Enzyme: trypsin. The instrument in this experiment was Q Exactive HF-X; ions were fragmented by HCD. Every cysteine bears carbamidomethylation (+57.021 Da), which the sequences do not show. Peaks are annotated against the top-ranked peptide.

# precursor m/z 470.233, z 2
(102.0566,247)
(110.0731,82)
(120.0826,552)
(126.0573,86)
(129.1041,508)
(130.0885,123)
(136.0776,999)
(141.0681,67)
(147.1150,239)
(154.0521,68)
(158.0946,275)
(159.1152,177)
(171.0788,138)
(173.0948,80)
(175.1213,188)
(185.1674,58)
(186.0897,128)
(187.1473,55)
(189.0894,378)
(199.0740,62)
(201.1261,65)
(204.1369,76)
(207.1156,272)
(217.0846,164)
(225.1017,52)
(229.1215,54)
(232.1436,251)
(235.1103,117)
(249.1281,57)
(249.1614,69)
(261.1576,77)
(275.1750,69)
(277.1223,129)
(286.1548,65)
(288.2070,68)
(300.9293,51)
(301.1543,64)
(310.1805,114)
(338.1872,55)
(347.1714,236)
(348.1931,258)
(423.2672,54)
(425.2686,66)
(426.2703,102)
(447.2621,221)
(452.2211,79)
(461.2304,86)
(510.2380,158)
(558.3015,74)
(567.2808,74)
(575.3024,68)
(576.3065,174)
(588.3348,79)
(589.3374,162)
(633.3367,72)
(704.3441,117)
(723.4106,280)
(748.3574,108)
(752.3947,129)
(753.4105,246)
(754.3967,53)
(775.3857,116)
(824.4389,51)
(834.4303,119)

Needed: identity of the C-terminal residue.
Lysine, K.

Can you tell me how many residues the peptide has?
Residues: 8.

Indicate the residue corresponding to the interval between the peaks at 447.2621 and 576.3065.
Spacing 129.0444 -> glutamate (E), residue mass 129.0426.

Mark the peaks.
y1 at 147.1150, y2 at 261.1576, y3 at 348.1931, y4 at 447.2621, y5 at 576.3065, b2 at 217.0846, y1-H2O at 129.1041, y1-NH3 at 130.0885, y5-H2O at 558.3015, b2-H2O at 199.0740, a1 at 102.0566, a2 at 189.0894, parent-H2O 2+ at 461.2304, internal VSN at 301.1543, imm. F at 120.0826

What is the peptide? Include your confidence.
1. ESFEVSNK (confidence 0.99)

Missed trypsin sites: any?
None were missed.

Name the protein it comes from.
histidine kinase (RAK27_04045, A0AAW9JN28, Carnobacterium maltaromaticum), residues 138 to 145.

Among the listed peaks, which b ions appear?
b2.

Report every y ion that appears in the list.
y1, y2, y3, y4 and y5.